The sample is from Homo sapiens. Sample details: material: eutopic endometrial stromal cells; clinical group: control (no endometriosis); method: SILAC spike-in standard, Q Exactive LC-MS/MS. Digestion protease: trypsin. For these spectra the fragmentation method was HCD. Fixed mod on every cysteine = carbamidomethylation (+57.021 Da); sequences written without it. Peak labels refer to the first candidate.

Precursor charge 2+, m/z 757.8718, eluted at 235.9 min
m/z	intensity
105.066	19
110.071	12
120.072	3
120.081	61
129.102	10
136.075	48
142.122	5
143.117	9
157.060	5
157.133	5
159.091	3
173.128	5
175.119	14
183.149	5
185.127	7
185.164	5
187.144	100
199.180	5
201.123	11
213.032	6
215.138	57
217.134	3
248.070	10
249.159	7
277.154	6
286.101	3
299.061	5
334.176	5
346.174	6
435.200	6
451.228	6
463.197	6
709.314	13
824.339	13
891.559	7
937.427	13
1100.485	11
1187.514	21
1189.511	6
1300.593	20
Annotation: 175.119 (y1 +R); 451.228 (y3 +FE); 709.314 (y5 +EQ[+0.9840]); 824.339 (y6 +D); 937.427 (y7 +I); 1100.485 (y8 +Y); 1187.514 (y9 +S); 1300.593 (y10 +I); 215.138 (b2 +TI); 187.144 (a2); 173.128 (int. IS-CO); 201.123 (int. IS); 249.159 (int. YI-CO); 277.154 (int. YI); 120.081 (immonium F); 136.075 (immonium Y)
Rank 1: TIISYIDEQ[+0.9840]FER (prob. 99%)
Modified residues: deamidation on Q9 | Chemical formula: C68H103N15O24 | Precursor error: -0.7 ppm | Protein: Septin-2 (SEPTIN2, Q15019) | Organism: Homo sapiens | Order taken from the database: T1-I2, E8-Q9, F10-E11